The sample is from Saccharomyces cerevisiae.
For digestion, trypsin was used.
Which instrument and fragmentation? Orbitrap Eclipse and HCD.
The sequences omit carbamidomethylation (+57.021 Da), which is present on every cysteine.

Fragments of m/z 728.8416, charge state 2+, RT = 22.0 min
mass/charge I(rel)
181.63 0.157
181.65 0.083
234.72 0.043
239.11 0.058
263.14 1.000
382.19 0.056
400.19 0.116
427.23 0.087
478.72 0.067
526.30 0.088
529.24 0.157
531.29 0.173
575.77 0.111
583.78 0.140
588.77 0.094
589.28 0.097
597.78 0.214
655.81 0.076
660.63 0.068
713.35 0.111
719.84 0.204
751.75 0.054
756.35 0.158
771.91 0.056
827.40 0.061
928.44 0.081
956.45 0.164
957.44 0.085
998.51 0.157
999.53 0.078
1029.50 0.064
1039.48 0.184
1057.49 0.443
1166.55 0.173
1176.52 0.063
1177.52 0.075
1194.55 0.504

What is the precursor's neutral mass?
The calculation (m/z − 1.00728) × 2 returns 1455.669 Da.

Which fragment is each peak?
263.14 y2; 1194.55 b10; 1057.49 b9; 597.78 b10(2+); 719.84 p-H2O(2+); 1039.48 b9-H2O; 1166.55 a10; 956.45 b8; 529.24 b4; 400.19 y3; 713.35 b6; 589.28 b10-H2O(2+) M+1; 588.77 b10-H2O(2+); 928.44 y8; 655.81 y11-NH3(2+); 1177.52 b10-NH3; 478.72 b8(2+); 1029.50 a9; 1176.52 b10-H2O; 827.40 b7; 239.11 internal TH; 382.19 y3-H2O

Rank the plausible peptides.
{"ERQDAINETHPF": "confident, 99%"}